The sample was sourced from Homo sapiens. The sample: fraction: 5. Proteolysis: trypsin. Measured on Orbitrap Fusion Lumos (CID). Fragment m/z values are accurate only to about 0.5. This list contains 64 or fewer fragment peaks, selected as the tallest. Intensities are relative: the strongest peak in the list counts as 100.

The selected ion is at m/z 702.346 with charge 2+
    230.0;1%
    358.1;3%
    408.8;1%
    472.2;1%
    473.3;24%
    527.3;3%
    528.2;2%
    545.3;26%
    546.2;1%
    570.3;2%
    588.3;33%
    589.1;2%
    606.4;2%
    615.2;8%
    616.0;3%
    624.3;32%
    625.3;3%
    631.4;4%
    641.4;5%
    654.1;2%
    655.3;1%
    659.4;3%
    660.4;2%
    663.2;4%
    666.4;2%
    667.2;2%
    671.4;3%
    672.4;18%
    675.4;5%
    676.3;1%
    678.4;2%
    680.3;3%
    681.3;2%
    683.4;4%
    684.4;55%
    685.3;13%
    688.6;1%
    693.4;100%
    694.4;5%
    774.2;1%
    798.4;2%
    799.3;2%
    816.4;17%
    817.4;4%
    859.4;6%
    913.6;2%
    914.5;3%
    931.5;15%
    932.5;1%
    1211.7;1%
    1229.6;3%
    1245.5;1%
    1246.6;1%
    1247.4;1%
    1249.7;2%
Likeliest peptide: (+229.16)-GADDDRPSWR
Assignment confidence: 99%
PTMs: a TMT 6/10/11-plex tag on the N-terminus
Elemental formula: C56[13C]4H91N18[15N]O20
Theoretical neutral mass: 1402.6792 Da
Cleavages seen: 5 of 9
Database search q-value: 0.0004
From protein: Eukaryotic translation initiation factor 3 subunit A (EIF3A, Q14152)
Peak identities:
    230.0;1% = ?
    358.1;3% = b2
    408.8;1% = ?
    472.2;1% = ?
    473.3;24% = b3
    527.3;3% = y4-H2O
    528.2;2% = ?
    545.3;26% = y4
    546.2;1% = y4 M+1
    570.3;2% = ?
    588.3;33% = b4
    589.1;2% = b4 M+1
    606.4;2% = ?
    615.2;8% = b9++
    616.0;3% = ?
    624.3;32% = ?
    625.3;3% = ?
    631.4;4% = ?
    641.4;5% = ?
    654.1;2% = ?
    655.3;1% = ?
    659.4;3% = ?
    660.4;2% = ?
    663.2;4% = ?
    666.4;2% = ?
    667.2;2% = ?
    671.4;3% = ?
    672.4;18% = ?
    675.4;5% = a5
    676.3;1% = ?
    678.4;2% = ?
    680.3;3% = ?
    681.3;2% = ?
    683.4;4% = y5-H2O
    684.4;55% = y5-NH3
    685.3;13% = ?
    688.6;1% = ?
    693.4;100% = prec-H2O++
    694.4;5% = ?
    774.2;1% = ?
    798.4;2% = ?
    799.3;2% = y6-NH3
    816.4;17% = y6
    817.4;4% = y6 M+1
    859.4;6% = b6
    913.6;2% = ?
    914.5;3% = y7-NH3
    931.5;15% = y7
    932.5;1% = y7 M+1
    1211.7;1% = ?
    1229.6;3% = b9
    1245.5;1% = ?
    1246.6;1% = ?
    1247.4;1% = ?
    1249.7;2% = ?